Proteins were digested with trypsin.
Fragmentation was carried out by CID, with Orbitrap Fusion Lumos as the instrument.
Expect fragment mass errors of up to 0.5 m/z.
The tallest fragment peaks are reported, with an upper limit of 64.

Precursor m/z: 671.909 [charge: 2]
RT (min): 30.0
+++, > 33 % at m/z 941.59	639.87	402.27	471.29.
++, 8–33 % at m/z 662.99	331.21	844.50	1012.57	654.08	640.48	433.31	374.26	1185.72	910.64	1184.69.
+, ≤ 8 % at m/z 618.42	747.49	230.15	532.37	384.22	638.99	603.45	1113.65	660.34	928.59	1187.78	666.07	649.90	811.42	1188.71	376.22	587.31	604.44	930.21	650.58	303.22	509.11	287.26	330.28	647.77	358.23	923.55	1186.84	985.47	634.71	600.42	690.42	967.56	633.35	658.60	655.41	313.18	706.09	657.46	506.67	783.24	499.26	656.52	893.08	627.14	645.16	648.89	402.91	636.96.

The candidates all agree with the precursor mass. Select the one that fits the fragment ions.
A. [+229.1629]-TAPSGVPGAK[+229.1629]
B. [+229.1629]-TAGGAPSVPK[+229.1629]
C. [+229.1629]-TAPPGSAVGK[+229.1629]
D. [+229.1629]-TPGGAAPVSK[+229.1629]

Option C.

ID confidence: high, 99%
Fragment ions: [(303.22, "a_1"), (331.21, "b_1"), (358.23, "y_1-H2O"), (374.26, "a_2"), (376.22, "y_1"), (384.22, "b_2-H2O"), (402.27, "b_2"), (433.31, "y_2"), (471.29, "a_3"), (499.26, "b_3"), (532.37, "y_3"), (603.45, "y_4"), (662.99, "prec-H2O^2+"), (690.42, "y_5"), (747.49, "y_6"), (811.42, "b_7"), (844.50, "y_7"), (910.64, "b_8"), (923.55, "y_8-H2O"), (941.59, "y_8"), (967.56, "b_9"), (1012.57, "y_9")]